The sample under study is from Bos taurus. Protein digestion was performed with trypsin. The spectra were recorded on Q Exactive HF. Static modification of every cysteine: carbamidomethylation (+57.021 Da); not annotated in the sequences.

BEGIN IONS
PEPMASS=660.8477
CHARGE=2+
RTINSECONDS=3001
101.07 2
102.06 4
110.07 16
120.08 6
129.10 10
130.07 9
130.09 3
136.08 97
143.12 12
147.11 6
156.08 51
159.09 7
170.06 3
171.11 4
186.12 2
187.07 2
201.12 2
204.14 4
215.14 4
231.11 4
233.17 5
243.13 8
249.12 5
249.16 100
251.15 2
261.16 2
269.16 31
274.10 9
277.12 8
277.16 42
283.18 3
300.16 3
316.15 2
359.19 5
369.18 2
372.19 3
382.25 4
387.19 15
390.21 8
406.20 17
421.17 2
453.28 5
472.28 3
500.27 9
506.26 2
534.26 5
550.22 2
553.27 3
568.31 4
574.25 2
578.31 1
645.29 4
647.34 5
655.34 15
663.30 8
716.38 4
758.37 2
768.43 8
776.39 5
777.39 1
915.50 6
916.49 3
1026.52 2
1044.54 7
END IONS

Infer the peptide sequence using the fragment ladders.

The uncharged mass of the precursor at m/z 660.8477 (2+) is 1319.681 Da.

Series: y; read from: C-terminus; start: water plus a proton (19.018):
y1 156.08: +137.06 = H
y2 269.16: +113.08 = L/I
y3 382.25: +113.09 = L/I
y4 453.28: +71.03 = A
y5 568.31: +115.03 = D
y6 655.34: +87.03 = S
y7 768.43: +113.09 = L/I
y8 915.50: +147.07 = F
y9 1044.54: +129.04 = E
From the last y ion to the intact peptide (MH+): 276.15 = maybe L/I + Y; order not shown

Starting from a proton (1.007), the b series reads from the N-terminus:
b2 277.16: +276.15 = maybe L/I + Y; order not shown
b3 406.20: +129.04 = E
b4 553.27: +147.07 = F

Together the steps give [276.15]EFLSDALLH, with each open stretch written as its mass. L = Leu or Ile.

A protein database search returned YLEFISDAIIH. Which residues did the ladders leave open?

Gap 276.15 -> YL (276.147)
Total: 1319.676 Da calculated, 1319.681 Da from the precursor.

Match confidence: 0.99
Fragment annotation:
249.16 → a2
136.08 → Imm-Y
156.08 → y1
277.16 → b2
269.16 → y2
406.20 → b3
110.07 → Imm-H
387.19 → internal ISDA
655.34 → y6
274.10 → internal SDA
243.13 → internal LE
768.43 → y7
277.12 → internal EF
390.21 → internal LEF
1044.54 → y9
915.50 → y8
120.08 → Imm-F
453.28 → y4
249.12 → internal EF-CO
233.17 → internal FI-CO
102.06 → Imm-E
215.14 → internal LE-CO
382.25 → y3
568.31 → y5
300.16 → internal DAI
553.27 → b4
372.19 → internal LEF-H2O
316.15 → internal ISD
201.12 → internal IS
187.07 → internal DA
251.15 → y2-H2O
261.16 → internal FI